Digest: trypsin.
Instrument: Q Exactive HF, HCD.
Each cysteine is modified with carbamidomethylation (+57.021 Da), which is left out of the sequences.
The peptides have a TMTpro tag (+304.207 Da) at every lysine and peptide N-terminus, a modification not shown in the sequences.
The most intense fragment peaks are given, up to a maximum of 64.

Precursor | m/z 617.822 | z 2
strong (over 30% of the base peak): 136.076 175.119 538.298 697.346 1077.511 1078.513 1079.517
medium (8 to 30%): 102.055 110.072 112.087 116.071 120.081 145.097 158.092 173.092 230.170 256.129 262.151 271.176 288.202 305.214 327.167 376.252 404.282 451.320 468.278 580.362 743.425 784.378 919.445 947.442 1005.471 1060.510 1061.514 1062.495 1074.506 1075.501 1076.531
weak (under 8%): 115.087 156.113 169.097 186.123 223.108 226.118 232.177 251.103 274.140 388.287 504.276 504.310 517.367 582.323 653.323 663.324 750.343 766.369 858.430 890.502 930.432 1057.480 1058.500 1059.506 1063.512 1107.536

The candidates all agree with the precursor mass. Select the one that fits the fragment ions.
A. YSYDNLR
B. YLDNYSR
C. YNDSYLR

C (YNDSYLR).

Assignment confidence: 99%
Marked peaks: 175.12 y1, 288.20 y2, 538.30 y4, 653.32 y5, 327.17 y5++, 468.28 b1, 582.32 b2, 697.35 b3, 784.38 b4, 947.44 b5, 158.09 y1-NH3, 271.18 y2-NH3, 750.34 y6-NH3, 766.37 b4-H2O, 919.45 a5, 112.09 R-NH3 immonium, 136.08 Y immonium, 305.21 intact tag